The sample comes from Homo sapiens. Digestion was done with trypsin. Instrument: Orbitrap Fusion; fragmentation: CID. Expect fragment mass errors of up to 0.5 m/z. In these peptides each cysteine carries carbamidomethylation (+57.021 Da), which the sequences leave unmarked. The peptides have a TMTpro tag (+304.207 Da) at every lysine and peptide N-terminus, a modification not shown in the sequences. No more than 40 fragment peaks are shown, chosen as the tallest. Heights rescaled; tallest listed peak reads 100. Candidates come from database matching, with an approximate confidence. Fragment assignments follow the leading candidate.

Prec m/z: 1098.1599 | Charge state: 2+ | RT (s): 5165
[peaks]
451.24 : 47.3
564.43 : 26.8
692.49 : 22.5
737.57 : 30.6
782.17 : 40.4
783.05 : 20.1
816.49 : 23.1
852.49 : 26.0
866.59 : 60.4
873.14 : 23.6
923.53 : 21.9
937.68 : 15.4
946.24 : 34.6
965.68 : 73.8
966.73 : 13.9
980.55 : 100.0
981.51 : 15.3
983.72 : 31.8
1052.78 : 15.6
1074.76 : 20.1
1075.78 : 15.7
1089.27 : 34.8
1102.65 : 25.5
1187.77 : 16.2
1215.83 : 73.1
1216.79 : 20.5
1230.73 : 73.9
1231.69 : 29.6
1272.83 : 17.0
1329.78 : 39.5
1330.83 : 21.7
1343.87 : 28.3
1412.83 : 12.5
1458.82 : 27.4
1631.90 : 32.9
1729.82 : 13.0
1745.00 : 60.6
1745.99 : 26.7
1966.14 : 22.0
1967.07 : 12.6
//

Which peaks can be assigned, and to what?
y1+ +K 451.24
y2+ +L 564.43
y4+ +GA 692.49
y5+ +C 852.49
y6+ +A 923.53
y7+ +G 980.55
y9+ +HL 1230.73
y10+ +V 1329.78
y11+ +E 1458.82
b1+ +K 737.57
b2+ +E 866.59
b3+ +V 965.68
b4+ +H 1102.65
b5+ +L 1215.83
b6+ +G 1272.83
b7+ +A 1343.87
b10+ +CGA 1631.90
b10++ 816.49
b11+ +L 1745.00
b11++ 873.14
a3+ 937.68
a4+ 1074.76
a5+ 1187.77
p-H2O++ 1089.27
b3+ isotope 966.73
y7+ isotope 981.51
b5+ isotope 1216.79
y9+ isotope 1231.69
y10+ isotope 1330.83
b11+ isotope 1745.99

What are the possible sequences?
KEVHLGACGALK 0.99

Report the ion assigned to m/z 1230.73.
m/z: 1230.73 | Ion: y9+ | Description: the last 9 residues (HLGACGALK), charge 1+

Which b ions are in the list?
b1, b2, b3, b4, b5, b6, b7, b10 and b11.

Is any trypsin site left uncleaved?
The peptide has 1, after K1.